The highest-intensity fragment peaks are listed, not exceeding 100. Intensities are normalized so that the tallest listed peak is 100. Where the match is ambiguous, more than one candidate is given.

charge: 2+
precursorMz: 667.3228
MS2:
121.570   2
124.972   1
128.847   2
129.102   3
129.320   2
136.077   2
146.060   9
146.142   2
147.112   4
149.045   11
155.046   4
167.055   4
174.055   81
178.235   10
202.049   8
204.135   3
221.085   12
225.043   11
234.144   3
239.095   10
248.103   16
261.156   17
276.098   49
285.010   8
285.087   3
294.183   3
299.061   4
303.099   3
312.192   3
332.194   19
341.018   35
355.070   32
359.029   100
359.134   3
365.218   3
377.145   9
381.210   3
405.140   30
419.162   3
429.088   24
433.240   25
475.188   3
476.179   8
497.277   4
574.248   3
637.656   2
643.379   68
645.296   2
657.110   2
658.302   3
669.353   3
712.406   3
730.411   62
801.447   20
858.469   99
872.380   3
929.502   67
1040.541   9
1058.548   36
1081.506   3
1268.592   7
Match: GW(diox)EAGASPLTAGGK
Probability: 90%
Calculated monoisotopic mass: 1332.6310 Da
Backbone bonds with an ion: 11 of 13
Source protein: Elongation factor 1-beta' (LOC113507643, A0A7E5WZM8)
Protein positions: 69-82
Measured neutral mass: 1332.631 Da
Order taken from the database: G1-W2, P8-L9
Explained peaks:
- y1, 147.112
- y2, 204.135
- y3, 261.156
- y4, 332.194
- y5, 433.240
- y7, 643.379
- y8, 730.411
- y9, 801.447
- y10, 858.469
- y11, 929.502
- y12, 1058.548
- b2, 276.098
- b3, 405.140
- b4, 476.179
- y1-H2O, 129.102
- y8-H2O, 712.406
- y12-H2O, 1040.541
- a2, 248.103
- a3, 377.145
- int(PLT-H2O), 294.183
- int(PLT), 312.192

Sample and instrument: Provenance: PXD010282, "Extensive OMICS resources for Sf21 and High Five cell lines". Species in the dataset: Spodoptera frugiperda and Trichoplusia ni. Protease: trypsin. Multiply charged fragments may be listed at their singly charged m/z, since the data were charge-deconvoluted.